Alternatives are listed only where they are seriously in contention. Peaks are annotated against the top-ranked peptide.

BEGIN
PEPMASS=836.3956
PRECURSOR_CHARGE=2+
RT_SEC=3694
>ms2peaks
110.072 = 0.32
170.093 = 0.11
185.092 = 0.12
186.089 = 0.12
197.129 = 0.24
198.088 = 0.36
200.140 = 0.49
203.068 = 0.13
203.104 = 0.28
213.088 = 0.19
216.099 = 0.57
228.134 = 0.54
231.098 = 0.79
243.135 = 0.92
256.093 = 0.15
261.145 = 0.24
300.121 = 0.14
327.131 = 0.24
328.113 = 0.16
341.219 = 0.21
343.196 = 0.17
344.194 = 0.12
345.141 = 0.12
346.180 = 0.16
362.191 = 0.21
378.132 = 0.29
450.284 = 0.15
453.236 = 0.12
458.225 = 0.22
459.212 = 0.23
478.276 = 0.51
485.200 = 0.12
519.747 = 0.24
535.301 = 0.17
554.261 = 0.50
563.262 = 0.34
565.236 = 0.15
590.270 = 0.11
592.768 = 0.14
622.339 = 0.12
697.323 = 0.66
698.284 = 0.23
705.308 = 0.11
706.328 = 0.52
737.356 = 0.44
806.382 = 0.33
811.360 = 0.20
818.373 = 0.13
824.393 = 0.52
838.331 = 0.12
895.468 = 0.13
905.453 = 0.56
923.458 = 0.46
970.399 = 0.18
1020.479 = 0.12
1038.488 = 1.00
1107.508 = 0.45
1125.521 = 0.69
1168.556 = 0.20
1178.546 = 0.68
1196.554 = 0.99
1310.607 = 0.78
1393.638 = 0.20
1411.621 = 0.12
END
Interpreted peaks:
261.145 → y2
362.191 → y3
228.134 → b2
341.219 → b3
478.276 → b4
535.301 → b5
622.339 → b6
737.356 → b7
824.393 → b8
923.458 → b9
1038.488 → b10
519.747 → b10^2
1125.521 → b11
563.262 → b11^2
1196.554 → b12
1310.607 → b13
706.328 → b14^2
243.135 → y2-H2O
458.225 → y4-H2O
459.212 → y4-NH3
806.382 → b8-H2O
905.453 → b9-H2O
1020.479 → b10-H2O
1107.508 → b11-H2O
554.261 → b11-H2O^2
1178.546 → b12-H2O
590.270 → b12-NH3^2
1393.638 → b14-H2O
697.323 → b14-H2O^2
200.140 → a2
450.284 → a4
895.468 → a9
1168.556 → a12
186.089 → int AN
198.088 → int NT-H2O
203.068 → int SD
203.104 → int TE-CO
213.088 → int TE-H2O
216.099 → int NT
231.098 → int TE
327.131 → int NTE-H2O
345.141 → int NTE
110.072 → immonium H
Best hit: NIIHGSDSVDSANTEI
Confidence: firm, 99%
PTMs: none
Molecular formula: C68H110N20O29
Precursor mass error: +1.1 ppm
Bonds covered: 13 of 15
Protein: Nucleoside diphosphate kinase (nme2b.1, A0AB13A7B3)
Residues the ladder does not order: N1-I2, E15-I16

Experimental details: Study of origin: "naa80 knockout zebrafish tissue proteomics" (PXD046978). Taxonomy: Danio rerio. Sample conditions: material: gut; genotype: wild type. enzyme=trypsin. Peptides were fragmented with HCD and the spectra were recorded on Orbitrap Exploris 480.